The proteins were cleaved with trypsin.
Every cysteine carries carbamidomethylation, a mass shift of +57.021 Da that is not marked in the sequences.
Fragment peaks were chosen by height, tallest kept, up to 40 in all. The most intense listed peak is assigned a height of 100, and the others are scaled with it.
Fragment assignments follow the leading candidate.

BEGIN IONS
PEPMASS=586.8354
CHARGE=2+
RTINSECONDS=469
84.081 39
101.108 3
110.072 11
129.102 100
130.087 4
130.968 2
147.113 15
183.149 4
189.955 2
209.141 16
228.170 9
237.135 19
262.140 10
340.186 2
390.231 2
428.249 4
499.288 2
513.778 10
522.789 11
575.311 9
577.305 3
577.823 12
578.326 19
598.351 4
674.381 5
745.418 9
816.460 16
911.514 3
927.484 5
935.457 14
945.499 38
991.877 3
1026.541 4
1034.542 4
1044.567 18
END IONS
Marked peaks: 84.081 [K-NH3 immonium] | 101.108 [a1] | 129.102 [y1-H2O] | 130.087 [y1-NH3] | 147.113 [y1] | 228.170 [b2] | 262.140 [y2] | 340.186 [b3-NH3] | 390.231 [y3] | 428.249 [b4] | 499.288 [b5] | 513.778 [b10++] | 522.789 [y10++] | 575.311 [y5] | 577.823 [precursor-H2O++] | 578.326 [precursor-NH3++] | 598.351 [b6] | 674.381 [y6] | 745.418 [y7] | 816.460 [y8] | 911.514 [b9] | 927.484 [y9-H2O] | 945.499 [y9] | 1026.541 [b10] | 1044.567 [y10]
Leading candidate: KVEAAVANKDK
Estimated probability: 99%
Modifications: none | Formula: C50H89N15O17 | Calculated mass: 1171.6561 Da | Precursor error: +0.1 ppm | Share of listed intensity explained: 82% | Bond coverage: 9 of 10 | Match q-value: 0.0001 | Precursor neutral mass: 1171.656 Da